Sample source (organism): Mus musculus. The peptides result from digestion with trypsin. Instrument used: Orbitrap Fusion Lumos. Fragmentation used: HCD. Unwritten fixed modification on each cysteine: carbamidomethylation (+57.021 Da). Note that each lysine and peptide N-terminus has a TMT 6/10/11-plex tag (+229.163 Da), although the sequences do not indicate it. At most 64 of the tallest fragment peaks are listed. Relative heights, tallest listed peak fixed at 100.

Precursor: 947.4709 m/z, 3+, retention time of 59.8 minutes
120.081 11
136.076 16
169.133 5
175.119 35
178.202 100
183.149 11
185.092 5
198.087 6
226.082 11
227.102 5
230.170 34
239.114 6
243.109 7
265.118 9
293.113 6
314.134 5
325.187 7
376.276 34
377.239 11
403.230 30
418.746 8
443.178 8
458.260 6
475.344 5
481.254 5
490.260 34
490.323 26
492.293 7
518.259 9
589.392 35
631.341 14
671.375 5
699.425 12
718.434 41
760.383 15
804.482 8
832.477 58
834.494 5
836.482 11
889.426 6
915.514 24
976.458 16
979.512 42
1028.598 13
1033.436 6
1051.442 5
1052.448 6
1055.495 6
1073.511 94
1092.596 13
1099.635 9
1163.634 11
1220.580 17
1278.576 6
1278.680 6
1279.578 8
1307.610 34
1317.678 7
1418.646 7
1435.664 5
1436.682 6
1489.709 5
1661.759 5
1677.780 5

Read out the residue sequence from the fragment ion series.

Precursor at m/z 947.4709 and 3+, hence neutral mass 2839.391 Da.

From a start of water plus a proton (19.018), the y ions read from the C-terminal end:
y1 175.119: +156.101 = R
y3 403.230: +228.111 = a gap consistent with D + L/I, or E + V, or M + P
y4 518.259: +115.029 = D
y5 631.341: +113.082 = L/I
y6 760.383: +129.042 = E
y7 889.426: +129.043 = E
y8 976.458: +87.032 = S
y9 1073.511: +97.053 = P
y10 1220.580: +147.069 = F
y11 1307.610: +87.030 = S
y12 1435.664: +128.054 = Q
y14 1677.780: +242.116 = a gap consistent with E + L/I, or N + Q
Spacing between the final y ion and MH+: 1162.62 = an unresolved gap

For the b series, read from the N-terminus and start from a proton (1.007):
b1 377.239: +376.232 = F with the terminal +229.16
b2 490.323: +113.084 = L/I
b3 589.392: +99.069 = V
b4 718.434: +129.042 = E
b5 832.477: +114.043 = N
b6 979.512: +147.035 = M(+15.99)
b7 1092.596: +113.084 = L/I
b8 1163.634: +71.038 = A

What the steps support is FLVENM[Oxidation]LA[gap 242.116]QSFPSEELD[gap 228.111]R; they leave the rest open. I and L are not distinguished.

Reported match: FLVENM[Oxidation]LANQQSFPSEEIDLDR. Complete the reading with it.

- NQ: calculated 242.102, observed 242.116
- LD: calculated 228.111, observed 228.111
The peptide's calculated mass is 2839.390 Da.

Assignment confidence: 0.99
Ions assigned: immonium F at 120.081; y(1) at 175.119; int. PS at 185.092; intact tag at 230.170; int. NQ at 243.109; int. PSE at 314.134; b(1) at 377.239; y(3) at 403.230; int. PSEE at 443.178; b(2) at 490.323; y(4) at 518.259; b(3) at 589.392; y(5) at 631.341; b(4) at 718.434; y(6) at 760.383; a(5) at 804.482; b(5) at 832.477; y(7) at 889.426; b(6)-CH4SO at 915.514; y(8) at 976.458; b(6) at 979.512; b(7)-CH4SO at 1028.598; y(9)-H2O at 1055.495; y(9) at 1073.511; b(7) at 1092.596; b(8)-CH4SO at 1099.635; b(8) at 1163.634; y(10) at 1220.580; y(11) at 1307.610; y(12)-NH3 at 1418.646; y(12) at 1435.664; y(14) at 1677.780